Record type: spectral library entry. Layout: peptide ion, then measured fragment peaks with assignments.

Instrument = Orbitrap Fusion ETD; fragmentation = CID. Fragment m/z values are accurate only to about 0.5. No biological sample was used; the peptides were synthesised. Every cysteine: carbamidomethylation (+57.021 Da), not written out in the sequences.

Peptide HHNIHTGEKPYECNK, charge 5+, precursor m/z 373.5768
129.15 5
138.04 9 b2 2+
258.01 4
275.04 8 b2
306.31 12
318.01 7
320.29 10 b5 2+
322.55 6
329.26 4
341.12 4
346.07 4
350.38 5
351.74 3
354.71 6
355.84 7
357.23 6
357.97 3
359.65 9
361.45 9
362.08 6
363.13 32
364.74 12
366.66 100
385.36 3
390.25 3
391.79 4
396.44 3
403.23 6
404.07 3
405.74 5
409.49 20 y10 3+
421.17 9 y3
422.26 4
430.52 5
434.81 3
438.96 3
449.05 6
453.52 3
454.36 3
455.12 4
469.84 3
472.31 4
476.11 4
481.94 8 b12 3+
486.72 8
487.82 5
489.77 4
499.18 4
502.15 5
518.90 4
523.52 4
524.64 13
525.27 8
526.08 3
529.46 9
530.68 11 y13 3+
532.16 3
534.39 3
535.42 8
550.21 3 y4
562.92 12 y9 2+
563.78 3
567.84 3
613.36 3
Confidence: almost certain, 99%